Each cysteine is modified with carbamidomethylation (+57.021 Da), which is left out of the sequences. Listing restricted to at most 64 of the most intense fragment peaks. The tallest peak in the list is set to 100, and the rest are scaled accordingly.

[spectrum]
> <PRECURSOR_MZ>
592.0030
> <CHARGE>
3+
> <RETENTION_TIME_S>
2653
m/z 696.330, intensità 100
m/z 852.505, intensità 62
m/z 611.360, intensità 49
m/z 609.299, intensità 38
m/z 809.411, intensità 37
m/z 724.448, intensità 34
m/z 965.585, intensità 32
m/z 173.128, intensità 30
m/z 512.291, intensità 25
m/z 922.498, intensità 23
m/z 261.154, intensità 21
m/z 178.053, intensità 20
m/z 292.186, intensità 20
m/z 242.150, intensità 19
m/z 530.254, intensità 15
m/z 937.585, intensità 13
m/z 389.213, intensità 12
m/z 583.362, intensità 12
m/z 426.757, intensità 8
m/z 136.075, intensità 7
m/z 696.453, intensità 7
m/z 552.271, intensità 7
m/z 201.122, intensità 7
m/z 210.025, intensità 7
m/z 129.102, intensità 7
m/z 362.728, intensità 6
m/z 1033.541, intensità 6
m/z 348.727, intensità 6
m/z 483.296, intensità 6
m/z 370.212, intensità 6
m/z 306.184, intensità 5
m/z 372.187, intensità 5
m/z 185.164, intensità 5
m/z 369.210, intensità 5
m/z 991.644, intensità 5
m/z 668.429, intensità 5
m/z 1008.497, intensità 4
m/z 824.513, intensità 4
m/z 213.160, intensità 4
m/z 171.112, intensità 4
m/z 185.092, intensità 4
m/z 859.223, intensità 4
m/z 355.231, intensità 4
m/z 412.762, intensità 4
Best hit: VRQQVLQLLSGYQGGK (99%)
Error: -1.4 ppm | Bonds covered: 10 of 15 | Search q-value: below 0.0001 | Neutral mass: 1772.987 Da | Order not shown by the fragments: V1-Q4, G14-K16
Marked peaks:
261.15 → y3 +GGK
389.21 → y4 +Q
552.27 → y5 +Y
609.30 → y6 +G
696.33 → y7 +S
809.41 → y8 +L
922.50 → y9 +L
512.29 → b4
611.36 → b5 +V
306.18 → b5^2
724.45 → b6 +L
362.73 → b6^2
852.51 → b7 +Q
426.76 → b7^2
965.59 → b8 +L
483.30 → b8^2
583.36 → b10^2 +LS
129.10 → y1-H2O
372.19 → y4-NH3
1033.54 → y10-NH3
696.45 → a6
824.51 → a7
937.59 → a8
173.13 → int(LS-CO)
185.16 → int(VL-CO)
201.12 → int(LS)
213.16 → int(VL)
242.15 → int(LQ)
355.23 → int(LQL)
136.08 → Imm-Y

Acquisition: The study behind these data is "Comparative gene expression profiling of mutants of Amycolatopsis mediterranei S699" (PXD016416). The sample was prepared from Amycolatopsis mediterranei S699. Conditions of this sample: material: cells. The proteins had been digested by trypsin. The instrument in this experiment was Q Exactive.